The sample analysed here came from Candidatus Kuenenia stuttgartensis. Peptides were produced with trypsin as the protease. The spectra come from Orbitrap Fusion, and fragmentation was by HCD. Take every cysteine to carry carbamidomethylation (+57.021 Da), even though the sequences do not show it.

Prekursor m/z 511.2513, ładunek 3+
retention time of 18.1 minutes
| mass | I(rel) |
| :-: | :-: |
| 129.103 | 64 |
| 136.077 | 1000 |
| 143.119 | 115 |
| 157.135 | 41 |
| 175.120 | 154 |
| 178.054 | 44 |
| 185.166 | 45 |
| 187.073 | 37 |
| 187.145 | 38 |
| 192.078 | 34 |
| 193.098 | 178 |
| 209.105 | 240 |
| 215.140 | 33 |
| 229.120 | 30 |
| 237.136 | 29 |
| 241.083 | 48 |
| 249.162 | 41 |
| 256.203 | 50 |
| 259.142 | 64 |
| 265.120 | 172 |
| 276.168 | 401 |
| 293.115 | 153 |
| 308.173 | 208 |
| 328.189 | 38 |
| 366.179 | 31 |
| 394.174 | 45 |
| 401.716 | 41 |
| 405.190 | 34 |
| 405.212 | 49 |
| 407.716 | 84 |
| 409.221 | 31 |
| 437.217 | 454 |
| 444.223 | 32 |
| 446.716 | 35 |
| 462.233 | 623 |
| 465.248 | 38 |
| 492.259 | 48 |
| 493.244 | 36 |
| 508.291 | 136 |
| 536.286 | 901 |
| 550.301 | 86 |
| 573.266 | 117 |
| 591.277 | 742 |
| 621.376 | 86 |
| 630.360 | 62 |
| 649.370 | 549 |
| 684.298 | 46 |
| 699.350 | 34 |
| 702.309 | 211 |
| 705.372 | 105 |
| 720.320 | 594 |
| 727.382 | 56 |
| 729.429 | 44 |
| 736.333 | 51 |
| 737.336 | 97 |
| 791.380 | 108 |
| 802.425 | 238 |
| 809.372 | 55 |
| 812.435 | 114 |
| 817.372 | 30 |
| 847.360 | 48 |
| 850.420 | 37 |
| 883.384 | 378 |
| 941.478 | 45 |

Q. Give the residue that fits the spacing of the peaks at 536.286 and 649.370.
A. The distance between the peaks is 113.084, which fits the residue mass of leucine or isoleucine (L/I), 113.084.

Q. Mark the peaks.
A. Imm-Y (136.077); b5 (536.286); y5 (591.277); y4 (462.233); y6 (720.320); b6 (649.370); b4 (437.217); y2 (276.168); y7 (883.384); b2 (209.105); y6-H2O (702.309); b3 (308.173); internal-YE-CO (265.120); y1 (175.120); internal-YE (293.115); a5 (508.291); y5-H2O (573.266); b7 (812.435); a6 (621.376); y2-NH3 (259.142); y3 (405.212); b8 (941.478); internal-HVEV (465.248); internal-VEV (328.189); internal-EG (187.073); y4-H2O (444.223); internal-HVE (366.179); a4 (409.221); internal-VE (229.120); internal-HV (237.136)

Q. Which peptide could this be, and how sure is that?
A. AHVEVIYEEGETR (0.99)

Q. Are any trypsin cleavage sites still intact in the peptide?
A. It has none.

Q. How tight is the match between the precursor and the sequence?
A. Since the calculated m/z is 511.2511, the error works out to +0.4 ppm.